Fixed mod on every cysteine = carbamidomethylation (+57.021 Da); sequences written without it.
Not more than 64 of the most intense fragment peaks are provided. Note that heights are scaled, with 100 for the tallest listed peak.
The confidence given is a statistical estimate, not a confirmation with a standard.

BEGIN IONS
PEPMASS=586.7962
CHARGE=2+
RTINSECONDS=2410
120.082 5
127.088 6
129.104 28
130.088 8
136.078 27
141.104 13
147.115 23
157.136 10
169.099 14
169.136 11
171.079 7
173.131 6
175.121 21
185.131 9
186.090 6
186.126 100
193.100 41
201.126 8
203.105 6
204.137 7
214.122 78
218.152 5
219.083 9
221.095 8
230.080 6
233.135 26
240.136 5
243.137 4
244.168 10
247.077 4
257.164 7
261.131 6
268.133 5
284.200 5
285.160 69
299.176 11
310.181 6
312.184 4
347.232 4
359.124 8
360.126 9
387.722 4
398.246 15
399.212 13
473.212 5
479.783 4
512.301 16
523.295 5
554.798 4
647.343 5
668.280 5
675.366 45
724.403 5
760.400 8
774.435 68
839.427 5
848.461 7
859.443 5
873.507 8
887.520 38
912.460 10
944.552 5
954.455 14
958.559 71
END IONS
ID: M[Oxidation]IEM[Oxidation]LNVYK
Assignment confidence: 90%
Could also be: n/a
Theoretical neutral mass: 1171.5617 Da
Precursor mass error: +13.7 ppm
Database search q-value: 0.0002
Protein's organism: Carnobacterium divergens
Assignments:
m/z 129.104: y1-H2O
m/z 136.078: imm Y
m/z 233.135: a2
m/z 147.115: y1
m/z 912.460: y7
m/z 130.088: y1-NH3
m/z 848.461: y7-CH4SO
m/z 310.181: y2
m/z 261.131: b2
m/z 473.212: b4-CH4SO
m/z 523.295: y4
m/z 554.798: parent-CH4SO++
Probable co-eluting peptide: NVAIVYISHR [z=2] - y1 175.121, b2 214.122, b3 285.160, y2 312.184, b4 398.246, y4 512.301, y5 675.366, y6 774.435, y7 887.520, y8 958.559

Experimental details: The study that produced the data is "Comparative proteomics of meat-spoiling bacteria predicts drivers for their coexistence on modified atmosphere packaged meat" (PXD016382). Recorded for this sample: material: bacterial cells; medium: meat simulation medium; time: exponential growth phase. enzyme=trypsin. Recorded with HCD fragmentation (instrument: Q Exactive HF-X).